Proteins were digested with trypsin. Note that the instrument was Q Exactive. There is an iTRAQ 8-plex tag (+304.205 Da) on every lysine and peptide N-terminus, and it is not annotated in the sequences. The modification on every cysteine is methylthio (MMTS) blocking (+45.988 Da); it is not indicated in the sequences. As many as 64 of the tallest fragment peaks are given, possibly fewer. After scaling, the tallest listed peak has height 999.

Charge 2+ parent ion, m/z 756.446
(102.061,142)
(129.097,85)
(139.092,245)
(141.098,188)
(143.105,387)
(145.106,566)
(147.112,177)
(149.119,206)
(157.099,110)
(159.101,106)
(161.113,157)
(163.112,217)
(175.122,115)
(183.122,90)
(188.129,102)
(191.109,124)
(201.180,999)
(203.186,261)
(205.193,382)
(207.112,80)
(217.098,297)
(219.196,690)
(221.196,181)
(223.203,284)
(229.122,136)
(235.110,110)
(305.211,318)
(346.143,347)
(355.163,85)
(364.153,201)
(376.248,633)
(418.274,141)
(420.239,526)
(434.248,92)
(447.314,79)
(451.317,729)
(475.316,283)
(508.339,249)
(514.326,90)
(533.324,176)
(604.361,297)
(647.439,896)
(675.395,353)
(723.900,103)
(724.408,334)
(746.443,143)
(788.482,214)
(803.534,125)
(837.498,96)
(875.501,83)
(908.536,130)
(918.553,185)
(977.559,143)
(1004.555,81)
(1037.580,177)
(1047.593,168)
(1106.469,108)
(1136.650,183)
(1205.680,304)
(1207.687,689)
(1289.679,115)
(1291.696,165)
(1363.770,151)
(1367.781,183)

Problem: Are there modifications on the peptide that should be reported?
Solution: Modifications to report: none.

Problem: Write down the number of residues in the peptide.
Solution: 9 residues.

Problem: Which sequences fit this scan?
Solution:
* AVEAISEGK: very strong, 99%

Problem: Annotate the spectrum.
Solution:
- 305.211: cleaved tag
- 376.248: b1
- 451.317: y1
- 475.316: b2
- 508.339: y2
- 604.361: b3
- 675.395: b4
- 724.408: y4
- 788.482: b5
- 837.498: y5
- 875.501: b6
- 908.536: y6
- 1004.555: b7
- 1037.580: y7
- 1136.650: y8

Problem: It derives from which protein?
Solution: Putative hsp70-interacting protein (Lalb_Chr05g0225481, A0A6A5MIX8, Lupinus albus), residues 122 to 130 (shared; other genes: 1).

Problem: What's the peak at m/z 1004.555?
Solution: m/z 1004.555 represents b7, namely the first 7 residues (AVEAISE), charge 1+.

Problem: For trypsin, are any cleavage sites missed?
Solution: No, none.